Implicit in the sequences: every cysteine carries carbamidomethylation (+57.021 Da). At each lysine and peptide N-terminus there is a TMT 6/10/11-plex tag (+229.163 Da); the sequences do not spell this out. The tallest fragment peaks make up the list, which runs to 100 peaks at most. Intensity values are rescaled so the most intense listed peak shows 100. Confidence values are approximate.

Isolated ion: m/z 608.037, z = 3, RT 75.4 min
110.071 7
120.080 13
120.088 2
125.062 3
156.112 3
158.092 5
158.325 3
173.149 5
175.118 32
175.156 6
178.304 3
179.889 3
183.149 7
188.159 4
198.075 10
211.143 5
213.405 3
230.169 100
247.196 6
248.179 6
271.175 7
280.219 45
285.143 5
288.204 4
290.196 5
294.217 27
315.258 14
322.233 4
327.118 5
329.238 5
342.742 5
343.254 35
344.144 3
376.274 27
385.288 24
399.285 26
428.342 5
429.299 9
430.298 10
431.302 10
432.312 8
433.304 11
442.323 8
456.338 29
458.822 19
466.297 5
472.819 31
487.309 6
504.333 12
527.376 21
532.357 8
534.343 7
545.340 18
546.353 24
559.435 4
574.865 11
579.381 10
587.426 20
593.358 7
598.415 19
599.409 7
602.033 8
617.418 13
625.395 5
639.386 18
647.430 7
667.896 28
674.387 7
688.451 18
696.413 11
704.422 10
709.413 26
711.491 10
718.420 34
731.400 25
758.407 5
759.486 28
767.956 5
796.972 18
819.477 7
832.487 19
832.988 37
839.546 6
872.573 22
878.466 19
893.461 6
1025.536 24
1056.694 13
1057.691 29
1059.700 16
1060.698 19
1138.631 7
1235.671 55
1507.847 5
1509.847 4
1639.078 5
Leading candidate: KPLFFGEGTVLR (0.99)
Modified residues: only the fixed ones
Elemental formula: C81[13C]8H142N18[15N]2O20
Calculated mass: 1821.0918 Da
Intensity explained: 43%
Observed mass: 1821.089 Da
Explained peaks:
- 230.169: whole tag
- 1235.671: y11
- 718.420: b9++
- 175.118: y1
- 472.819: b4++
- 667.896: b8++
- 294.217: b1++
- 709.413: b9-H2O++
- 399.285: b3++
- 731.400: y7
- 1025.536: y9
- 546.353: b5++
- 587.426: b1
- 878.466: y8
- 545.340: y5
- 639.386: b7++
- 120.080: Imm-F
- 574.865: b6++
- 602.033: p-H2O+++
- 271.175: y2-NH3
- 1138.631: y10
- 674.387: y6
- 767.956: b10++
- 158.092: y1-NH3
- 342.742: b2++
- 559.435: a1
- 288.204: y2

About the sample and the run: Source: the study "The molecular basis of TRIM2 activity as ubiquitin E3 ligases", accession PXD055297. Species listed for the study: Homo sapiens and Mus musculus. Recorded for this sample: method: TMT isobaric labelling, high pH reversed-phase fractionation, nanoLC-MS/MS DDA; fraction: fraction 7. The sample was digested using trypsin. Fragmentation used: HCD.